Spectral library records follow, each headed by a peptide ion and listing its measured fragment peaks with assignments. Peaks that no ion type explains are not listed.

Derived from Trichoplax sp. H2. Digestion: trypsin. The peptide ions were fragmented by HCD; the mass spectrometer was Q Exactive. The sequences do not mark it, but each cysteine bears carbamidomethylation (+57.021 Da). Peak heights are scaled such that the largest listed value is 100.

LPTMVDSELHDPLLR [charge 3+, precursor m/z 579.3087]
84.045, int 15 = imm. E-H2O
86.097, int 100 = imm. L/I
88.040, int 2 = imm. D
102.055, int 7 = imm. E
104.053, int 12 = imm. M
110.071, int 24 = imm. H
171.113, int 17 = int PT-CO
175.119, int 12 = y1
181.097, int 6 = int PT-H2O
183.149, int 10 = a2
199.107, int 10 = int PT
205.100, int 9 = int TM-CO
211.144, int 7 = b2
215.139, int 4 = int EL-CO
217.083, int 1 = int SE
233.095, int 5 = int TM
243.133, int 1 = int EL
253.093, int 4 = int HD
312.137, int 2 = int PTM-H2O
312.193, int 1 = b3
330.147, int 2 = int PTM
375.716, int 8 = y6(2+)
432.258, int 2 = y7(2+)
498.339, int 32 = y4
540.296, int 2 = y9(2+)
597.808, int 2 = y10(2+)
613.370, int 2 = y5
647.339, int 5 = y11(2+)
712.862, int 11 = y12(2+)
750.424, int 3 = y6
763.383, int 7 = y13(2+)
863.500, int 2 = y7
ID confidence: 0.99

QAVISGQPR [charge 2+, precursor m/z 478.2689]
70.066, int 25 = imm. P
72.081, int 100 = imm. V
84.045, int 6 = imm. Q-NH3
86.097, int 95 = imm. L/I
101.071, int 5 = a1
157.109, int 6 = y1-H2O
172.108, int 6 = a2
182.093, int 31 = b2-H2O
200.104, int 5 = b2
255.144, int 6 = y2-NH3
272.171, int 5 = y2
281.161, int 5 = b3-H2O
282.146, int 3 = b3-NH3
299.170, int 6 = b3
457.250, int 13 = y4
469.263, int 31 = parent-H2O(2+)
544.283, int 38 = y5
657.367, int 19 = y6
756.431, int 7 = y7
ID confidence: 0.98

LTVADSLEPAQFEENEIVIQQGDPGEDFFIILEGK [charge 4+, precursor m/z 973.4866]
277.116, int 7 = int FE
284.123, int 19 = int PGE
286.137, int 6 = int VAD
296.196, int 21 = b3-H2O
297.154, int 31 = int PAQ
301.113, int 18 = int QGD
315.165, int 22 = y3-H2O
333.175, int 31 = y3
341.217, int 10 = int VIQ
355.122, int 5 = int EEN-H2O
357.176, int 10 = int NEI
370.206, int 10 = int IQQ
373.133, int 4 = int EEN
385.243, int 8 = b4
387.184, int 7 = int TVAD
399.150, int 37 = int DPGE
429.171, int 26 = int QQGD
444.223, int 7 = int PAQF
446.259, int 64 = y4
456.243, int 6 = int NEIV
482.259, int 6 = b5-H2O
500.273, int 15 = b5
546.217, int 9 = int PGEDF
559.344, int 46 = y5
569.287, int 13 = b6-H2O
573.262, int 13 = int PAQFE
587.298, int 9 = b6
672.427, int 23 = y6
682.377, int 19 = b7-H2O
682.855, int 100 = y12(2+)
693.286, int 6 = int PGEDFF
700.385, int 11 = b7
702.302, int 12 = int PAQFEE
740.370, int 5 = y13(2+)
811.417, int 43 = b8-H2O
819.495, int 22 = y7
823.905, int 3 = y15-H2O(2+)
829.425, int 41 = b8
966.563, int 16 = y8
997.513, int 3 = b10
1081.588, int 28 = y9
1107.557, int 4 = b11-H2O
1125.572, int 14 = b11
1210.637, int 11 = y10
1254.625, int 3 = b12-H2O
1267.662, int 15 = y11
1272.632, int 7 = b12
1364.705, int 83 = y12
1479.733, int 6 = y13
1480.736, int 6 = y13 M+1
1536.755, int 20 = y14
1647.779, int 6 = y15-NH3
1664.807, int 6 = y15
1775.828, int 7 = y16-NH3
ID confidence: 0.99